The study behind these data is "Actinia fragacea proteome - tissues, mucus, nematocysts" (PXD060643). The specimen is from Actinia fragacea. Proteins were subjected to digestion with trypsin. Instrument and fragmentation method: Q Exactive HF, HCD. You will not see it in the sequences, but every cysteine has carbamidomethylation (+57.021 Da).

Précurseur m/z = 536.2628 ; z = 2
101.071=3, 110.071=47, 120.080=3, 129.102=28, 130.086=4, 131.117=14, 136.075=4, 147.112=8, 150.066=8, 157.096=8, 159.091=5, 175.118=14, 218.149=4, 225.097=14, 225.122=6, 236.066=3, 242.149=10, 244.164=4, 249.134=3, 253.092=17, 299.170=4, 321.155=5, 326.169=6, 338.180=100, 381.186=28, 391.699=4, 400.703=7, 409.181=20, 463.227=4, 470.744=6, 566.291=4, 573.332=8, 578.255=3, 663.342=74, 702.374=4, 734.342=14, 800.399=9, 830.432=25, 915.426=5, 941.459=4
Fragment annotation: 175.118 is y1, 338.180 is y2, 566.291 is y4, 663.342 is y5, 800.399 is y6, 400.703 is y6²⁺, 915.426 is y7, 157.096 is b2, 409.181 is b4, 734.342 is b7, 321.155 is y2-NH3, 391.699 is y6-H2O²⁺, 129.102 is a2, 381.186 is a4, 225.097 is internal-DH-CO, 253.092 is internal-DH, 326.169 is internal-PID, 463.227 is internal-DHPI, 110.071 is H immonium, 136.075 is Y immonium
Candidate: GVDHPIDYR
Probability correct: 99%
Chemical formula: C47H70N14O15; Calculated mass: 1070.5145 Da; Matched intensity: 76%; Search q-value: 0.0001; From protein: Synaptic vesicle membrane protein VAT-1 homolog (LOC116295166, A0A6P8I1L8); Observed mass: 1070.511 Da; Peptide ends: one end was not made by the enzyme; Stretches of unproven order: G1-V2, I6-D7